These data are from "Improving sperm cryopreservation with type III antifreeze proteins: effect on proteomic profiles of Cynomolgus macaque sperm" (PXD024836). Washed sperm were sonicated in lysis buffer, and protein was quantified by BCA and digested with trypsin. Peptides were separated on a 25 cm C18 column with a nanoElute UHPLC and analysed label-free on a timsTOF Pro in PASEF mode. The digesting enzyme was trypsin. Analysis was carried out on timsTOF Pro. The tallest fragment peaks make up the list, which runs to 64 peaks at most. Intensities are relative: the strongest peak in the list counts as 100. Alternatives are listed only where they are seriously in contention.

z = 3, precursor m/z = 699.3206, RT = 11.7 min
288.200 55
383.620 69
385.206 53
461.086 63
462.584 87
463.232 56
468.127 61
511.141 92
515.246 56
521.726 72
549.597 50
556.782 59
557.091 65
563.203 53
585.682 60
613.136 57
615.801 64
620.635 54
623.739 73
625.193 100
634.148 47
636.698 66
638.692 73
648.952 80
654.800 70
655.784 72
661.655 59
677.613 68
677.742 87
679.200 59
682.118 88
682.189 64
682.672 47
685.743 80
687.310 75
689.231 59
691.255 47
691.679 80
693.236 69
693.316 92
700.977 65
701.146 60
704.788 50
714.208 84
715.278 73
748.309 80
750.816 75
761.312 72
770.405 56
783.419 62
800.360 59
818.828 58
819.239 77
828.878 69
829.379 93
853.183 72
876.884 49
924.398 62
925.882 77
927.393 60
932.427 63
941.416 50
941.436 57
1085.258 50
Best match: SQHSSSFSHWHQEGLDVK
Est. probability: 60%
Neutral mass: 2094.940 Da
Labelled peaks:
288.200 55 ?
383.620 69 ?
385.206 53 ?
461.086 63 ?
462.584 87 ?
463.232 56 y8++
468.127 61 ?
511.141 92 ?
515.246 56 ?
521.726 72 ?
549.597 50 ?
556.782 59 ?
557.091 65 ?
563.203 53 ?
585.682 60 ?
613.136 57 ?
615.801 64 y10-H2O++
620.635 54 ?
623.739 73 ?
625.193 100 ?
634.148 47 ?
636.698 66 ?
638.692 73 ?
648.952 80 ?
654.800 70 ?
655.784 72 ?
661.655 59 ?
677.613 68 ?
677.742 87 ?
679.200 59 ?
682.118 88 ?
682.189 64 ?
682.672 47 ?
685.743 80 ?
687.310 75 ?
689.231 59 ?
691.255 47 ?
691.679 80 ?
693.236 69 ?
693.316 92 precursor-H2O+++
700.977 65 ?
701.146 60 ?
704.788 50 ?
714.208 84 ?
715.278 73 ?
748.309 80 ?
750.816 75 ?
761.312 72 b7
770.405 56 y7-H2O
783.419 62 ?
800.360 59 ?
818.828 58 ?
819.239 77 ?
828.878 69 y14++
829.379 93 y14++ isotope
853.183 72 ?
876.884 49 ?
924.398 62 ?
925.882 77 b16++
927.393 60 ?
932.427 63 y16-NH3++
941.416 50 ?
941.436 57 ?
1085.258 50 ?